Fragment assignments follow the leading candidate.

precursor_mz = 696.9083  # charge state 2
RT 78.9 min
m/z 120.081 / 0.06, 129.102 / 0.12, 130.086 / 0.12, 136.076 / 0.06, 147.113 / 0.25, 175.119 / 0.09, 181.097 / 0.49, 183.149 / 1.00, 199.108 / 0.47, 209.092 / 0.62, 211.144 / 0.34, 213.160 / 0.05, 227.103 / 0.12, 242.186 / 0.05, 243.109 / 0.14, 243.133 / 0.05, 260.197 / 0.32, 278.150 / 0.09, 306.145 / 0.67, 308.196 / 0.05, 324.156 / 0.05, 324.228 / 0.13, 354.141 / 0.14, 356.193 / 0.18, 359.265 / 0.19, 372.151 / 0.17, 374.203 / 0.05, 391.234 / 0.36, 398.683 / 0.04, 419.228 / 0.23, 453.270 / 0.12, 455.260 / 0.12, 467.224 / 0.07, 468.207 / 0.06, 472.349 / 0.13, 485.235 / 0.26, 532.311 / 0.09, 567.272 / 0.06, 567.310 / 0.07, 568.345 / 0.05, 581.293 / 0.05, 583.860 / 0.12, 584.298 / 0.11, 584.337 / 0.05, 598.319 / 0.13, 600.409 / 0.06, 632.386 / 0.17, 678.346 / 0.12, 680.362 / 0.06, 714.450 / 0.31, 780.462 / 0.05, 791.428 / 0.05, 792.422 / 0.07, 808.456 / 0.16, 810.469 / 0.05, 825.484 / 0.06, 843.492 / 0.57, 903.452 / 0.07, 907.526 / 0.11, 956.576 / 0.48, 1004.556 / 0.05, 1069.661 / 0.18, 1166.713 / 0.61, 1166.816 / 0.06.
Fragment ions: 129.102 y1-H2O; 130.086 y1-NH3; 147.113 y1; 183.149 internal-PL-CO; 199.108 a2; 209.092 b2-H2O; 211.144 internal-PL; 213.160 internal-LV; 227.103 b2; 242.186 y2-H2O; 243.109 internal-NQ; 243.133 internal-LE; 260.197 y2; 306.145 b3-H2O; 308.196 internal-PPL; 324.156 b3; 324.228 internal-PLL; 354.141 internal-ENQ-H2O; 356.193 internal-NQL; 359.265 y3; 372.151 internal-ENQ; 419.228 b4-H2O; 453.270 internal-PLLE; 455.260 internal-NQLV; 472.349 y4; 485.235 internal-LENQ; 532.311 b5-H2O; 567.310 internal-PLLEN; 583.860 y10++; 600.409 y5; 632.386 y11++; 714.450 y6; 825.484 y7-H2O; 843.492 y7; 903.452 b8-H2O; 956.576 y8; 1069.661 y9; 1166.713 y10
Best match: EPPLLENQLVLK, probability 99%
Modified residues: none | Error: -0.3 ppm | Share of listed intensity explained: 77% | Bond coverage: 11 of 11 | Protein match: Sushi, von Willebrand factor type A, EGF and pentraxin domain-containing protein 1 (SVEP1, Q4LDE5) | Location: 2325-2336 | Taxon: Homo sapiens | Precursor neutral mass: 1391.802 Da

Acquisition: organism=Homo sapiens. Conditions of this sample: clinical group: histologically normal; time: fetal; material: placenta; extract: basic reversed-phase peptide fractionation; method: basic reversed-phase fractionation, LTQ Orbitrap Elite; fraction: 10. The data were collected using HCD fragmentation.